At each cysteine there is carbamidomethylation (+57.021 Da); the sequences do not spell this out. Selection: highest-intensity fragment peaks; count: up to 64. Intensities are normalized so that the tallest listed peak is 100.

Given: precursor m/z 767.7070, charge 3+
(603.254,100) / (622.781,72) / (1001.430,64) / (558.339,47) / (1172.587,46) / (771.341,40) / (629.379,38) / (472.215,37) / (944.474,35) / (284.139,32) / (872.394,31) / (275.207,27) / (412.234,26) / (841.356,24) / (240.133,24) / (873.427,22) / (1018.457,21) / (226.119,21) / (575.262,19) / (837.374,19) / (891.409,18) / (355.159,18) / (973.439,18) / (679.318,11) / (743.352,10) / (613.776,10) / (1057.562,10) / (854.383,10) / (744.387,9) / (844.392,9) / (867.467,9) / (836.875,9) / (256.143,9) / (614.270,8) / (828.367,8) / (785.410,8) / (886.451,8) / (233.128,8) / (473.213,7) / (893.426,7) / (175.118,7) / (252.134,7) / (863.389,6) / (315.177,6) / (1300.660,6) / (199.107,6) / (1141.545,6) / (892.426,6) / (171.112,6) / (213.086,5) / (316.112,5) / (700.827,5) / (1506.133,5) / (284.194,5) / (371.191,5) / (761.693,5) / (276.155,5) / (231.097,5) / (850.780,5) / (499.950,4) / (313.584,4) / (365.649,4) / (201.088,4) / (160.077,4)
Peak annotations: y2 +KK 275.207, y4 +PW 558.339, y5 +A 629.379, y8 +AED 944.474, y9 +L 1057.562, y10 +D 1172.587, b4 472.215, b5 +M 603.254, b7 +PA 771.341, b8 +T 872.394, b9 +E 1001.430, b11²⁺ +KD 622.781, b12²⁺ +L 679.318, b15²⁺ +AED 836.875, b8-H2O 854.383, b11-H2O²⁺ 613.776, b11-NH3²⁺ 614.270, b15-NH3²⁺ 828.367, b16-H2O²⁺ 863.389, a3 315.177, a5 575.262, a7 743.352, a8 844.392, a9 973.439, p-H2O³⁺ 761.693, internal AE 201.088, internal TE-H2O 213.086, internal TE 231.097, internal PW-CO 256.143, internal PW 284.139, internal DAE 316.112, internal PWK 412.234
Ranked matches:
1. RDAEMPATEKDLAEDAPWKK, 99%
Modifications: none | Elemental formula: C99H157N27O34S | Calculated mass: 2300.1107 Da | Error: -5.0 ppm | Cleavages seen: 11 of 19 | Protein: Filamin-A (FLNA, P21333) | Position in protein: 24-43 | Protein's organism: Homo sapiens | Order not fixed by the main ion series: R1-E4, P6-A7, A13-D15, P17-W18

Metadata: Organism of origin: Homo sapiens. Fragment ions were generated by HCD.